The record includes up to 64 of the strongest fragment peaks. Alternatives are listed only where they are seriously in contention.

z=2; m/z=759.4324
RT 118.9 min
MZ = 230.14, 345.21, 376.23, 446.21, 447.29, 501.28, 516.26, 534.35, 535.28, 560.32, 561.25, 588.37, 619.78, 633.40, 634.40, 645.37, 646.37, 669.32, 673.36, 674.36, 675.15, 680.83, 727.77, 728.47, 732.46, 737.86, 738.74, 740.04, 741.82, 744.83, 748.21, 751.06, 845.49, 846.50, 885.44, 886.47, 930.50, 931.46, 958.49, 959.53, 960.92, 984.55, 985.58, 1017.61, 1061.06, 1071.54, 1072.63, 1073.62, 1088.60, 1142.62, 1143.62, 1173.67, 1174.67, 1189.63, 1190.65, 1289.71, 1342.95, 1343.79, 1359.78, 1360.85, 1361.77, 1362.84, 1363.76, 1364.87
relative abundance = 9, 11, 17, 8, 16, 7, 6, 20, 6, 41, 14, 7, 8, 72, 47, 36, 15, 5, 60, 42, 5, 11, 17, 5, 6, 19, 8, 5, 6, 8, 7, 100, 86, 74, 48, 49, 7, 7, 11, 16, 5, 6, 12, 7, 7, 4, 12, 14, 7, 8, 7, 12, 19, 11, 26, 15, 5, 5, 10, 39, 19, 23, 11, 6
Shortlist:
- (+229.16)-DTNLPDVSAK(+229.16), almost certain, 99%
Mods: a TMT 6/10/11-plex tag on the N-terminus and a TMT 6/10/11-plex tag on K10; Share of listed intensity explained: 41%; Backbone bonds with an ion: 8 of 9; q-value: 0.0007; Source protein: Ketohexokinase (Khk, Q02974); Residues: 114-123; Peptide ends: one end was not made by the enzyme
Peak annotations:
| m/z | ion |
|---|---|
| 345.21 | b1 |
| 376.23 | y1 |
| 446.21 | b2 |
| 447.29 | y2 |
| 516.26 | y3-18 |
| 534.35 | y3 |
| 535.28 | y3 M+1 |
| 560.32 | b3 |
| 561.25 | b3 M+1 |
| 633.40 | y4 |
| 645.37 | a4 |
| 673.36 | b4 |
| 845.49 | y6 |
| 885.44 | b6 |
| 958.49 | y7 |
| 984.55 | b7 |
| 1071.54 | b8 |
| 1072.63 | y8 |
| 1142.62 | b9 |
| 1143.62 | b9 M+1 |
| 1173.67 | y9 |

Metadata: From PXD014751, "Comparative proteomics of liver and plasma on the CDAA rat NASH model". Sample organism: Rattus norvegicus. Conditions of this sample: strain: Han Wistar (RjHan:WI); time: 12 weeks on diet; diet: CDAA and CSAA animals mixed in one TMT plex. Protein cleavage by trypsin. Instrument: Orbitrap Fusion Lumos; fragmentation: CID. Fragment m/z values are accurate only to about 0.5.